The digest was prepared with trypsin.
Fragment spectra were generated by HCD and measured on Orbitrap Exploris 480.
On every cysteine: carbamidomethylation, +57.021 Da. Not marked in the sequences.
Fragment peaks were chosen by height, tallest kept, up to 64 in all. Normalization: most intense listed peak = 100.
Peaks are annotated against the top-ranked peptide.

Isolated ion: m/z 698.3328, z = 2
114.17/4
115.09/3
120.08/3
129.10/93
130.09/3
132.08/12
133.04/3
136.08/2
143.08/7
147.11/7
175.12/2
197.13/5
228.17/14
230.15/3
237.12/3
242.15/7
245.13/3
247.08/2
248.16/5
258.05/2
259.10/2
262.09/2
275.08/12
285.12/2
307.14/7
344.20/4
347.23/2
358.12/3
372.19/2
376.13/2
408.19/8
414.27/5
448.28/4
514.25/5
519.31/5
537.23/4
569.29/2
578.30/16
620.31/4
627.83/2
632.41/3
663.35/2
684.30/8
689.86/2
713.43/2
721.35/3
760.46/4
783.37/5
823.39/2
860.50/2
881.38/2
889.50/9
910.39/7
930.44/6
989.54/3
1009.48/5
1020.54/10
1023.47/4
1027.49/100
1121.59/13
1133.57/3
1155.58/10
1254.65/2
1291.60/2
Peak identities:
y1-H2O 129.10
y1-NH3 130.09
imm. C(cam) 133.04
y1 147.11
y2-H2O 230.15
a2 247.08
y2 248.16
b2-NH3 258.05
b2 275.08
y3 347.23
b3-H2O 358.12
b3 376.13
y4 448.28
y5 519.31
y7 760.46
y8 889.50
y9 1020.54
y10 1121.59
Candidate: NCTMEQLATVTK (very strong)
Modified residues: only the fixed ones | Calculated monoisotopic mass: 1394.6534 Da | Error: -1.7 ppm | Matched intensity: 38% | Backbone bonds with an ion: 9 of 11 | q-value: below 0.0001 | Source protein: 1-deoxy-D-xylulose 5-phosphate reductoisomerase (dxr, A0A6N2QX16) | Precursor neutral mass: 1394.651 Da | Stretches of unproven order: N1-C2, Q6-L7
Likely interfering peptide: AAVKPFVFETCK/2 at m/z 698.87, with b2 143.08, b3 242.15, y2 307.14, y3 408.19, y4 537.23, y5 684.30, b7 713.43, y6 783.37, b8 860.50, y7 930.44, b9 989.54, y8 1027.49, y9 1155.58, y10 1254.65